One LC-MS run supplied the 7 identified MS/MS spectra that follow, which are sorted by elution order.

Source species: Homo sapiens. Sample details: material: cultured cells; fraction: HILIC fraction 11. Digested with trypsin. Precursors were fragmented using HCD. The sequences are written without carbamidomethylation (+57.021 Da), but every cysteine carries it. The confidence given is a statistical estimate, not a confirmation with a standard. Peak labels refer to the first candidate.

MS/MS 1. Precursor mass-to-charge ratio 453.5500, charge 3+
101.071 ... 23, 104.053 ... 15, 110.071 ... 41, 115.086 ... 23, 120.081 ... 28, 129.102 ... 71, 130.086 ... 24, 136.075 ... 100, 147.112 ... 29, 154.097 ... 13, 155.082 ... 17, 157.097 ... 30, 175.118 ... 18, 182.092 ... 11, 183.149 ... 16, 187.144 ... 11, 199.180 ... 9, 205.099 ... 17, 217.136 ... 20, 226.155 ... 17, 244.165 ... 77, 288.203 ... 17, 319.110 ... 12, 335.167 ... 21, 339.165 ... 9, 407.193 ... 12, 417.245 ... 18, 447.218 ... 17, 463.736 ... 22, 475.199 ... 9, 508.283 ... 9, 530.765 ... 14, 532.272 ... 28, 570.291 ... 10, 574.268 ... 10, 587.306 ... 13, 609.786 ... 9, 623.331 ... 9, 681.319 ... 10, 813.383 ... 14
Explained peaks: [(104.053, "Imm-M"), (110.071, "Imm-H"), (175.118, "y1"), (288.203, "y2"), (335.167, "y5++"), (407.193, "y7++"), (417.245, "y3"), (463.736, "y8++"), (532.272, "y4"), (813.383, "y7")]
Sequence: Q[Deamidated]ATMLGSHDELR
Match confidence: 0.95
Mods: deamidation on Q1

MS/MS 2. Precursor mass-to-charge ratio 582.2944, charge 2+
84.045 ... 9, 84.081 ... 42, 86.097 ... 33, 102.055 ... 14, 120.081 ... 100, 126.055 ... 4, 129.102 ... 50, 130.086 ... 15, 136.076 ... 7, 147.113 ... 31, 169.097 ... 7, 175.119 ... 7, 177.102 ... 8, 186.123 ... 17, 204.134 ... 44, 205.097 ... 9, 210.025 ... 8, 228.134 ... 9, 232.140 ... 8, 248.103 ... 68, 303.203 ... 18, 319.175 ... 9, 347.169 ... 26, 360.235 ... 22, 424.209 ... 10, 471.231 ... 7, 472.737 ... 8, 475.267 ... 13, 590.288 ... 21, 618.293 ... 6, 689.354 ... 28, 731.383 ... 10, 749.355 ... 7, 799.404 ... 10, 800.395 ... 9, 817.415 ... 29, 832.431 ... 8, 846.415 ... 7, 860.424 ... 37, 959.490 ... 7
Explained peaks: [(84.045, "Imm-Q-NH3"), (84.081, "Imm-K-NH3"), (120.081, "Imm-F"), (129.102, "y1-H2O"), (130.086, "y1-NH3"), (147.113, "y1"), (228.134, "int(VQ)"), (248.103, "b2"), (319.175, "a3"), (347.169, "b3"), (360.235, "y3"), (590.288, "y5"), (689.354, "y6"), (799.404, "y7-H2O"), (800.395, "y7-NH3"), (817.415, "y7")]
Sequence: [Carbamyl]-GFVQVDDGRK
Match confidence: 0.98
Mods: carbamylation on the N-terminus

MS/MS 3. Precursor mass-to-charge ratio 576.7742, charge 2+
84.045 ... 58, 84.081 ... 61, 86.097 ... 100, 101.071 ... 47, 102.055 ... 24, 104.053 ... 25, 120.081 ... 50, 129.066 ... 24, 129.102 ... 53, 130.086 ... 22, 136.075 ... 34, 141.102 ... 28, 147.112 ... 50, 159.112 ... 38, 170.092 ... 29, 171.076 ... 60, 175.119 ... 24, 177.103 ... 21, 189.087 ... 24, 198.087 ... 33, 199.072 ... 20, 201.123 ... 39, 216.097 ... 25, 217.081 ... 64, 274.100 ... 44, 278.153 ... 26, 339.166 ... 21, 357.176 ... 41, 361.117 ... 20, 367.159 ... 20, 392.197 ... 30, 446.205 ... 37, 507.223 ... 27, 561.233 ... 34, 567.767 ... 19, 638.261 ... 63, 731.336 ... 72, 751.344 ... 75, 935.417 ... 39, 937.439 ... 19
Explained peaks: [(84.045, "Imm-Q-NH3"), (84.081, "Imm-K-NH3"), (86.097, "Imm-L/I"), (101.071, "a1"), (104.053, "Imm-M"), (129.102, "y1-H2O"), (130.086, "y1-NH3"), (147.112, "y1"), (198.087, "b2-H2O"), (199.072, "b2-NH3"), (216.097, "b2"), (278.153, "y2"), (361.117, "int(MDN)"), (392.197, "y3"), (507.223, "y4"), (567.767, "precursor-H2O++"), (638.261, "y5"), (751.344, "y6"), (937.439, "y8")]
Sequence: QSSVLMDNMK
Match confidence: 0.99
Mods: none

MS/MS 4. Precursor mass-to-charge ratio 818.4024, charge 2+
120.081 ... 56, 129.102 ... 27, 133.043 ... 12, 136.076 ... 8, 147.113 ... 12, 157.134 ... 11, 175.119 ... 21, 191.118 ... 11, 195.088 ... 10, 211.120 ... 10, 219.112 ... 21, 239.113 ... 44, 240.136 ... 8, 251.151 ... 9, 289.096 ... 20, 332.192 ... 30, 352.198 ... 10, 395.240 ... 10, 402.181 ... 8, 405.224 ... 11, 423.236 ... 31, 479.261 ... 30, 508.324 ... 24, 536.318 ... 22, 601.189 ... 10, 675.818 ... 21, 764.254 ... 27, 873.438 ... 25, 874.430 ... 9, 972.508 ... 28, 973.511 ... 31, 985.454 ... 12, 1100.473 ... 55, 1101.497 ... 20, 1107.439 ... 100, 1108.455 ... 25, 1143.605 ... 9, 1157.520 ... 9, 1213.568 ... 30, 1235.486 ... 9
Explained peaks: [(120.081, "Imm-F"), (129.102, "y1-H2O"), (147.113, "y1"), (157.134, "a2"), (332.192, "y3"), (352.198, "int(ITH)"), (395.240, "a4"), (405.224, "b4-H2O"), (423.236, "b4"), (479.261, "y4"), (508.324, "a5"), (536.318, "b5"), (675.818, "y11++"), (985.454, "y8"), (1100.473, "y9"), (1213.568, "y10")]
Sequence: AITHLN[Deamidated]NNFMFGQK
Match confidence: 0.90
Mods: deamidation on N6

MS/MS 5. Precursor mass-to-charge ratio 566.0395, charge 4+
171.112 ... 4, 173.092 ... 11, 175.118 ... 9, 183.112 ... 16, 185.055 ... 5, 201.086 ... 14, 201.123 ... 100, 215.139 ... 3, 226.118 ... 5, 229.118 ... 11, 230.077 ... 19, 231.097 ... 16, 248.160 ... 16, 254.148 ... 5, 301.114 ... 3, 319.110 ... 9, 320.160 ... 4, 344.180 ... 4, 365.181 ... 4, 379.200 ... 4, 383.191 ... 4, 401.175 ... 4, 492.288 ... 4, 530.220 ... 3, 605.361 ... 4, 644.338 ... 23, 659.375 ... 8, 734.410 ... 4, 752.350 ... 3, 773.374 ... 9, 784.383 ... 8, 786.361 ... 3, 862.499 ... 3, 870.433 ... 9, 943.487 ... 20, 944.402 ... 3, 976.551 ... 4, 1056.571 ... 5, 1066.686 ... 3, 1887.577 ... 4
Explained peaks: [(201.123, "a2"), (229.118, "b2"), (248.160, "y2"), (301.114, "int(DNA)"), (379.200, "y3"), (492.288, "y4"), (734.410, "y6"), (862.499, "y7"), (976.551, "y8")]
Sequence: DLDNAEEKADALNKELLMTK
Match confidence: 0.90
Mods: none

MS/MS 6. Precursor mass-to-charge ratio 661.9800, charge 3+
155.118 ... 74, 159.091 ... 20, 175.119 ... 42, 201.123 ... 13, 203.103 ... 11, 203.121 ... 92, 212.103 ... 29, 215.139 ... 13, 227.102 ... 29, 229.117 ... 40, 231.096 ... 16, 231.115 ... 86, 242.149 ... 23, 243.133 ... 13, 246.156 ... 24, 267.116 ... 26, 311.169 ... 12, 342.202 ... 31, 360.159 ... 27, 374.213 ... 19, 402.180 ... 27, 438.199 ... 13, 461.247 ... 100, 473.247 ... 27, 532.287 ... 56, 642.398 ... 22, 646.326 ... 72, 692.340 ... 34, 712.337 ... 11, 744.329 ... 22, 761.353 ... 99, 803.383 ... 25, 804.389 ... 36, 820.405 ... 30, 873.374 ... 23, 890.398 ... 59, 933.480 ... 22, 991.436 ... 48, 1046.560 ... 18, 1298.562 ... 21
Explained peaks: [(175.119, "y1"), (201.123, "int(VE-CO)"), (203.103, "int(TE-CO)"), (203.121, "a2"), (215.139, "int(EL-CO)"), (229.117, "int(VE)"), (231.096, "int(TE)"), (231.115, "b2"), (243.133, "int(EL)"), (246.156, "y2"), (342.202, "int(VEL)"), (360.159, "int(MVE)"), (374.213, "y3"), (461.247, "y4"), (532.287, "y5"), (646.326, "y6"), (744.329, "y7-NH3"), (761.353, "y7"), (873.374, "y8-NH3"), (890.398, "y8"), (991.436, "y9"), (1298.562, "y12")]
Sequence: VMVELLGSYTEDNASQAR with an M+1 precursor
Match confidence: 0.90
Mods: none

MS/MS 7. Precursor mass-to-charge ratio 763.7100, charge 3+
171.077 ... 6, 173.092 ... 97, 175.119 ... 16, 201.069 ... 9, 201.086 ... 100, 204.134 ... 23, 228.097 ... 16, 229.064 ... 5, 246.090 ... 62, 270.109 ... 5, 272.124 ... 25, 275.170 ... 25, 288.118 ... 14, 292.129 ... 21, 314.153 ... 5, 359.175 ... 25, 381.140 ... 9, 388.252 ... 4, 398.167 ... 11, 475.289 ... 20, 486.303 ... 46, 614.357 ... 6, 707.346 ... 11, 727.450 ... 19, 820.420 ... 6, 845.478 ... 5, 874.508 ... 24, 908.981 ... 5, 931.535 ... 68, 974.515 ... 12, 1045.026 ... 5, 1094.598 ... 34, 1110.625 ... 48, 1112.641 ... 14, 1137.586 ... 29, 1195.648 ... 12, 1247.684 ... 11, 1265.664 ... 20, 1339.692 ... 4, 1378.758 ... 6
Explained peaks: [(173.092, "a2"), (201.086, "b2"), (204.134, "y2"), (270.109, "int(AES-H2O)"), (272.124, "b3"), (275.170, "y3"), (288.118, "int(AES)"), (292.129, "int(YQ)"), (388.252, "y4"), (475.289, "y5"), (845.478, "y8"), (974.515, "y9"), (1137.586, "y10"), (1247.684, "y11-H2O"), (1265.664, "y11"), (1378.758, "y12")]
Sequence: AEAESMYQIKYEELQSLAGK with an M+1 precursor
Match confidence: 0.90
Mods: none